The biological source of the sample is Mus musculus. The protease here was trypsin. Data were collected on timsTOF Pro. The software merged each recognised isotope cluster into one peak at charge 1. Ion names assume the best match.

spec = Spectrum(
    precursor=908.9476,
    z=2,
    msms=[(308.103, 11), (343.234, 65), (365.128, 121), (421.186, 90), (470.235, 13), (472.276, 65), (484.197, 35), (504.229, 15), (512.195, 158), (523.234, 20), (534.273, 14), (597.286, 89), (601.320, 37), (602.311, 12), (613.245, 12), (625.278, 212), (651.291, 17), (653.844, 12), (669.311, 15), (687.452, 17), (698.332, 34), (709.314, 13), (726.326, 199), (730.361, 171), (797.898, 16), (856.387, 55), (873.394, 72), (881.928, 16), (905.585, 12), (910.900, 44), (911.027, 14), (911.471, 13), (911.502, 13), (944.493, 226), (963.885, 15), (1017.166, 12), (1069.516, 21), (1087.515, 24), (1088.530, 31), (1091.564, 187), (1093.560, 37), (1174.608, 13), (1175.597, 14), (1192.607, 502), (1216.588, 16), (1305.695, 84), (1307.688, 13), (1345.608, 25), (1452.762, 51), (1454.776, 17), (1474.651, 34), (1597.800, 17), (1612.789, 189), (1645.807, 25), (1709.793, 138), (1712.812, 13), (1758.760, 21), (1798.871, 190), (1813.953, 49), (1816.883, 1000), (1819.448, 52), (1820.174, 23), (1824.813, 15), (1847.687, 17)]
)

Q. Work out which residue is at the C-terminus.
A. That is lysine (K).

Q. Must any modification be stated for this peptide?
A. Yes: carbamidomethylation on C3 and hydroxyisobutyrylation on K8.

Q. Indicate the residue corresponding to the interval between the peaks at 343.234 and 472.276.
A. The residue mass of glutamate (E) is 129.043, which matches the gap of 129.042.

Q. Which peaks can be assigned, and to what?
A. y3 +PVK (343.23), y4 +E (472.28), y5 +E (601.32), y6 +E (730.36), y7 +K[hydroxyisobutyryl] (944.49), y8 +F (1091.56), y9 +T (1192.61), y10 +I (1305.70), y11 +F (1452.76), y12 +C[Carbamidomethyl] (1612.79), b3 +GFC[Carbamidomethyl] (365.13), b4 +F (512.20), b5 +I (625.28), b6 +T (726.33), b7 +F (873.39), b10 +K[hydroxyisobutyryl]EE (1345.61), b11 +E (1474.65), y9-H2O (1174.61), y12-H2O(2+) (797.90), b8-H2O (1069.52), a4 (484.20), a5 (597.29), a6 (698.33), precursor (1816.88), int. FC[Carbamidomethyl] (308.10)

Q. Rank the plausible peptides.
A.
1. GFC[Carbamidomethyl]FITFK[hydroxyisobutyryl]EEEPVK - 0.90

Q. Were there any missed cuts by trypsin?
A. It has none.

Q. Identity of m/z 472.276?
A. Peak m/z 472.276 -> y4: the last 4 residues (EPVK), charge 1+.